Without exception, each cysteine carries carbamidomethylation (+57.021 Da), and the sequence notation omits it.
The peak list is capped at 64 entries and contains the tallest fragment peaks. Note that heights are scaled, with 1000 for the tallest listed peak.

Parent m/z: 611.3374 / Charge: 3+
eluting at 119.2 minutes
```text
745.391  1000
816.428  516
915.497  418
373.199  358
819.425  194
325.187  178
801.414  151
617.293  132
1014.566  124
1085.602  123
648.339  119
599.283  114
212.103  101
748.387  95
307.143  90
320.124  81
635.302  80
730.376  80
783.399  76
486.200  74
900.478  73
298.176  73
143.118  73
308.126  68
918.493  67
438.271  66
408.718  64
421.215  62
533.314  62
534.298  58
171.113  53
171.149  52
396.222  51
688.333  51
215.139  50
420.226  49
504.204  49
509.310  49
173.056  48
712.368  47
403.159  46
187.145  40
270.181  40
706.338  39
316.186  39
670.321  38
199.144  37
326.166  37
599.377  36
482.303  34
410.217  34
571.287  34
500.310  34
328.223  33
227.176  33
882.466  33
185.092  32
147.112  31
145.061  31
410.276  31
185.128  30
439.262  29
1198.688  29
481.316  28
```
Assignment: DGFTTLLAVVAPNLLCK
Probability: 99%
PTMs: only the fixed ones
Chemical formula: C83H138N20O24S
Precursor mass error: -0.5 ppm
Matched intensity: 31%
Bond coverage: 10 of 16
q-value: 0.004
Neutral mass: 1830.990 Da
Order not fixed by the main ion series: D1-G2, T4-L6, V10-N13
Matched peaks:
```text
745.391  1000 <unknown>
816.428  516 <unknown>
915.497  418 <unknown>
373.199  358 <unknown>
819.425  194 <b8>
325.187  178 <PNL internal>
801.414  151 <b8-H2O>
617.293  132 <b6-H2O>
1014.566  124 <unknown>
1085.602  123 <unknown>
648.339  119 <unknown>
599.283  114 <unknown>
212.103  101 <unknown>
748.387  95 <b7>
307.143  90 <y2>
320.124  81 <b3>
635.302  80 <b6>
730.376  80 <b7-H2O>
783.399  76 <unknown>
486.200  74 <unknown>
900.478  73 <b9-H2O>
298.176  73 <TTL-H2O internal>
143.118  73 <unknown>
308.126  68 <unknown>
918.493  67 <b9>
438.271  66 <PNLL internal>
408.718  64 <unknown>
421.215  62 <unknown>
533.314  62 <y4>
534.298  58 <y10-NH3++>
171.113  53 <unknown>
171.149  52 <unknown>
396.222  51 <APNL internal>
688.333  51 <unknown>
215.139  50 <unknown>
420.226  49 <y3>
504.204  49 <b5-H2O>
509.310  49 <unknown>
173.056  48 <b2>
712.368  47 <unknown>
403.159  46 <b4-H2O>
187.145  40 <unknown>
270.181  40 <AVV internal>
706.338  39 <unknown>
316.186  39 <TTL internal>
670.321  38 <unknown>
199.144  37 <unknown>
326.166  37 <unknown>
599.377  36 <unknown>
482.303  34 <unknown>
410.217  34 <unknown>
571.287  34 <unknown>
500.310  34 <unknown>
328.223  33 <TLL internal>
227.176  33 <unknown>
882.466  33 <unknown>
185.092  32 <unknown>
147.112  31 <y1>
145.061  31 <a2>
410.276  31 <unknown>
185.128  30 <unknown>
439.262  29 <unknown>
1198.688  29 <unknown>
481.316  28 <unknown>
```

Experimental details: This sample is of Methylocystis hydrogenophila origin. Conditions of this sample: strain: SC2; material: cells. Digestion of the proteins employed trypsin. Analysis was carried out on Q Exactive.